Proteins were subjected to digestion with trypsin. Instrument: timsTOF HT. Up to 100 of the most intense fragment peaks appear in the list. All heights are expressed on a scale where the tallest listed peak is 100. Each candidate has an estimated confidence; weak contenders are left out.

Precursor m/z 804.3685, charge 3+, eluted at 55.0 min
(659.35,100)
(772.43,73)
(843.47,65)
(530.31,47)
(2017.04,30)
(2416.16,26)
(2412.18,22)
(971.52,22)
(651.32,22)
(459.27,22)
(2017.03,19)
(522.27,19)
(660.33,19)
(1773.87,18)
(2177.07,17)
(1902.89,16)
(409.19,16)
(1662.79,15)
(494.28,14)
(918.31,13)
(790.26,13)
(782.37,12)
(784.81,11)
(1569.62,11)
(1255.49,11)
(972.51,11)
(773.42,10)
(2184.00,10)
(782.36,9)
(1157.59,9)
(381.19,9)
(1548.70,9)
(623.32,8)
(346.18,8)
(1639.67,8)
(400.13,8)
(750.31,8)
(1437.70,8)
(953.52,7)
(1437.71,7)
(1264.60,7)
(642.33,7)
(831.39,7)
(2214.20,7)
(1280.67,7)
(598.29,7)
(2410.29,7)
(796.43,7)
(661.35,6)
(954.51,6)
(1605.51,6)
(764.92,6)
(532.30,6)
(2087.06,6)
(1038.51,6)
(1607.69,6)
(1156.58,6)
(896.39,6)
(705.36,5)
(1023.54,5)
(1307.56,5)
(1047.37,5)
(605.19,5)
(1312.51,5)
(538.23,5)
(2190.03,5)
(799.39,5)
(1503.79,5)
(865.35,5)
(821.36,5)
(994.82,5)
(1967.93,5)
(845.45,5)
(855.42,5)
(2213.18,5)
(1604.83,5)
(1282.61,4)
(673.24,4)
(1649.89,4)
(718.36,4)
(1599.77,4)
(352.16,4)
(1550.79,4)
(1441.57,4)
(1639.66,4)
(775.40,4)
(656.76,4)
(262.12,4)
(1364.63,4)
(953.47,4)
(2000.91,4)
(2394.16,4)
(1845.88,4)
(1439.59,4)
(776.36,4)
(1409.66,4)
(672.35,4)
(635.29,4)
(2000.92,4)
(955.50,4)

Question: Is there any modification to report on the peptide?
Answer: Modifications to report: none.

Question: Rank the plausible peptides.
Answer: {"GFGFIEMNDDEGQQAIEALNGR": "almost certain"}

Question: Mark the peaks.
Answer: y3 at 346.18, y4 at 459.27, y5 at 530.31, y6 at 659.35, y7 at 772.43, y8 at 843.47, y9 at 971.52, b3 at 262.12, b4 at 409.19, b5 at 522.27, b6 at 651.32, b7 at 782.36, b8 at 896.39, b11 at 1255.49, b12 at 1312.51, b15 at 1639.67, y6-NH3 at 642.33, y9-H2O at 953.52, y9-NH3 at 954.51, a4 at 381.19, a5 at 494.28, a6 at 623.32

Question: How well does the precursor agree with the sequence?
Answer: -0.9 ppm, based on a calculated m/z of 804.3693.

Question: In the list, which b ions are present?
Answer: b3, b4, b5, b6, b7, b8, b11, b12 and b15.

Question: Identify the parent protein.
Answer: RNA-binding protein (D1631_10345, A0A3M7TI25), residues 43 to 64.

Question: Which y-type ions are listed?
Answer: y3, y4, y5, y6, y7, y8 and y9.